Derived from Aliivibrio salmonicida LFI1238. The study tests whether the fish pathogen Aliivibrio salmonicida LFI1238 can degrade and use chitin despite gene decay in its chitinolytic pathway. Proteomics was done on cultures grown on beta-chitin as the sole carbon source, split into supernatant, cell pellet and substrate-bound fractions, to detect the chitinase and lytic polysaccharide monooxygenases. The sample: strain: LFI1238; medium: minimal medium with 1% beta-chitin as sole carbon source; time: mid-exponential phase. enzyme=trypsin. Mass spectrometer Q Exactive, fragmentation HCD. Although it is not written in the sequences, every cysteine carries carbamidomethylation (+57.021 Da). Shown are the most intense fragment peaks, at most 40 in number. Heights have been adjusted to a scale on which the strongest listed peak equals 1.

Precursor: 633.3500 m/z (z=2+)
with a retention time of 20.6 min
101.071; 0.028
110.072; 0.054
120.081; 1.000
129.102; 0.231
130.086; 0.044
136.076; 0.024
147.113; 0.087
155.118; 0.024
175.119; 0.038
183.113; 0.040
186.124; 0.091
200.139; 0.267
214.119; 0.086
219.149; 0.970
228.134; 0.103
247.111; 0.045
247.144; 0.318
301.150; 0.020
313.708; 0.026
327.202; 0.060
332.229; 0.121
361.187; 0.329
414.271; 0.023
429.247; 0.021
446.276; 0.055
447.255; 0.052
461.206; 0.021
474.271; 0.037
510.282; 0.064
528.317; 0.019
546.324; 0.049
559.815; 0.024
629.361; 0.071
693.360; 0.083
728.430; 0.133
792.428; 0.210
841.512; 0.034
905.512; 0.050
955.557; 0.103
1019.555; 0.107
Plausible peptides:
  FVNIVM[+15.9949]VDGKK - 99%
Modified residues: oxidation on M6; Calculated monoisotopic mass: 1264.6849 Da; Error: +0.4 ppm; Share of listed intensity explained: 95%; Bonds covered: 9 of 10; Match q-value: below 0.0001; Protein match: Small ribosomal subunit protein uS7 (rpsG, B6EPR6)
Annotation:
imm. F	120.081
y1-H2O+	129.102
y1-NH3+	130.086
y1+	147.113
int GK	186.124
int NI-CO	200.139
int VN	214.119
a2+	219.149
int NI	228.134
int VM[+15.9949]	247.111
b2+	247.144
int DGK	301.150
int VNI	327.202
y3+	332.229
b3+	361.187
y4-H2O+	429.247
a4+	446.276
y4+	447.255
int VM[+15.9949]VD	461.206
b4+	474.271
y9++	510.282
y5-H2O+	528.317
y5+	546.324
y10++	559.815
y6-CH4SO+	629.361
y6+	693.360
y7-CH4SO+	728.430
y7+	792.428
y8-CH4SO+	841.512
y8+	905.512
y9-CH4SO+	955.557
y9+	1019.555